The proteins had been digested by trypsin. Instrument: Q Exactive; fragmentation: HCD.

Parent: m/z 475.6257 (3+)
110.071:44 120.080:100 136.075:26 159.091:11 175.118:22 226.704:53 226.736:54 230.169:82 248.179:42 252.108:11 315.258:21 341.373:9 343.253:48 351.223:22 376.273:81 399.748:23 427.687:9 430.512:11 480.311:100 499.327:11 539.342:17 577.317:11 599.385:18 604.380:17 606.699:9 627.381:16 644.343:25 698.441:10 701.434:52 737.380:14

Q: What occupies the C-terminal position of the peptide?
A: Residue: lysine (K).

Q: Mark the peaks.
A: 376.273 y1 +K(+229.16), 604.380 y3 +EV, 701.434 y4 +P, 351.223 y4(2+), 399.748 y5(2+) +P, 343.253 b1 +(+229.16)-L, 480.311 b2 +H, 627.381 b3 +F, 315.258 a1, 599.385 a3, 110.071 imm H, 120.080 imm F, 230.169 intact tag

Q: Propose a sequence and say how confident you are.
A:
  (+229.16)-LHFPPEVK(+229.16)	99%

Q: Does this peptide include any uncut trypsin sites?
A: Zero missed sites.

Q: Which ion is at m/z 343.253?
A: m/z 343.253 is labelled b1, which refers to the first residue (L), charge 1+.

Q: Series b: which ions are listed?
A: b1, b2 and b3.

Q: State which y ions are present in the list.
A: y1, y3, y4 and y5.